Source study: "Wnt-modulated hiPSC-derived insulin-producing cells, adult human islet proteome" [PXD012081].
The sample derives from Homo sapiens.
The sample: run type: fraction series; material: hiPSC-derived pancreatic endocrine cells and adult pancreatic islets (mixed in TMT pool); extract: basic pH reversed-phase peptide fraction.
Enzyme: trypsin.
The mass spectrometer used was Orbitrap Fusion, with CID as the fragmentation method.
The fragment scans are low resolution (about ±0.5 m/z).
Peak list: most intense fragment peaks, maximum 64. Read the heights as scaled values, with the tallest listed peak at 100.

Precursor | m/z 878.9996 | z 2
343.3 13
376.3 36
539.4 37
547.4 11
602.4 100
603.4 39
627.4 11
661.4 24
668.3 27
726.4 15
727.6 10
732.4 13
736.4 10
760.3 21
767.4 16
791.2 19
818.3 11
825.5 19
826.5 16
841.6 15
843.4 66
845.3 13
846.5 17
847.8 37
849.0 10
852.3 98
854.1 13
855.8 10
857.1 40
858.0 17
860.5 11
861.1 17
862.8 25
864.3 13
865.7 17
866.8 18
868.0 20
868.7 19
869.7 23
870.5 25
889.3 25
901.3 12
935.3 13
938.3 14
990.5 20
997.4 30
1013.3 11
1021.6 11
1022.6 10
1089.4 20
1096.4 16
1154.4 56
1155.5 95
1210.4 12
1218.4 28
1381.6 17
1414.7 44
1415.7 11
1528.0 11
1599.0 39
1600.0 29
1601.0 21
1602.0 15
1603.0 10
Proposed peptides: {"[TMT6plex]-IGFNVETVEYK[TMT6plex]": "very strong"}
Mods: a TMT 6/10/11-plex tag on the N-terminus and a TMT 6/10/11-plex tag on K11
Formula: C76[13C]8H131N15[15N]2O23
Precursor mass error: +1.9 ppm
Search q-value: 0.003
Annotated peaks: 343.3 -> b1 | 376.3 -> y1 | 539.4 -> y2 | 547.4 -> b3 | 661.4 -> b4 | 668.3 -> y3 | 760.3 -> b5 | 767.4 -> y4 | 889.3 -> b6 | 990.5 -> b7 | 997.4 -> y6 | 1089.4 -> b8 | 1096.4 -> y7 | 1210.4 -> y8 | 1218.4 -> b9 | 1381.6 -> b10 | 1414.7 -> y10 | 1415.7 -> y10 13C